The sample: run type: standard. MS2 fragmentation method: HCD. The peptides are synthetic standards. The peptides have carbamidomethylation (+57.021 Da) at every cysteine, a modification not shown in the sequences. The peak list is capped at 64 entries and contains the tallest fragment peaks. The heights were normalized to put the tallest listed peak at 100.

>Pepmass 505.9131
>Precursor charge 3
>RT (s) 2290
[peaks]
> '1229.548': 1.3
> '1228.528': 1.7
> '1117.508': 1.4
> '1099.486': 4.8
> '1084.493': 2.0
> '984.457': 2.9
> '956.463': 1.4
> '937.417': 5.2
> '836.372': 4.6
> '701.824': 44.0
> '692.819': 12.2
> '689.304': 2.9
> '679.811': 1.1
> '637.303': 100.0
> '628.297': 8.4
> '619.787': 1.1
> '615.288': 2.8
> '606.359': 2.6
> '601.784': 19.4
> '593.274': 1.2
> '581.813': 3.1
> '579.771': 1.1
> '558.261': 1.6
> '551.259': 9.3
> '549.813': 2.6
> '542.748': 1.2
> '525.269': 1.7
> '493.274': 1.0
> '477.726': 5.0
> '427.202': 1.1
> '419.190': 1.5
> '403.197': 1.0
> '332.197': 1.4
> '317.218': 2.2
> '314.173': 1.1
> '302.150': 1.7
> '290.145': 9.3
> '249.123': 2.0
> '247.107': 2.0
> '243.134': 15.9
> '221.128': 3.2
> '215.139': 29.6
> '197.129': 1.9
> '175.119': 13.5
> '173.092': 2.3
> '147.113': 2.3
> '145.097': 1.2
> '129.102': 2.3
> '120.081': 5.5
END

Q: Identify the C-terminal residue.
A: Arginine (R).

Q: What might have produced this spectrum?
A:
  LEATFTFMREDR - 0.99

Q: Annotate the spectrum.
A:
| m/z | ion |
|---|---|
| 120.08 | immonium F |
| 145.10 | internal AT-CO |
| 173.09 | internal AT |
| 175.12 | y1 |
| 215.14 | a2 |
| 221.13 | internal TF-CO |
| 243.13 | b2 |
| 249.12 | internal TF |
| 290.15 | y2 |
| 314.17 | b3 |
| 419.19 | y3 |
| 427.20 | y6(2+) |
| 477.73 | y7(2+) |
| 542.75 | y8-NH3(2+) |
| 551.26 | y8(2+) |
| 558.26 | y4-NH3 |
| 593.27 | y9-NH3(2+) |
| 601.78 | y9(2+) |
| 628.30 | y10-H2O(2+) |
| 637.30 | y10(2+) |
| 689.30 | y5-NH3 |
| 692.82 | y11-H2O(2+) |
| 701.82 | y11(2+) |
| 836.37 | y6-NH3 |
| 937.42 | y7-NH3 |
| 1084.49 | y8-NH3 |

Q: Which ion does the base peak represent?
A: The peak at m/z 637.303 is assigned to y10(2+), which represents the last 10 residues (ATFTFMREDR), charge 2+.

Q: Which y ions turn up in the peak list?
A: y1, y2, y3, y6, y7, y8, y9, y10 and y11.

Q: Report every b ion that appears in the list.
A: b2 and b3.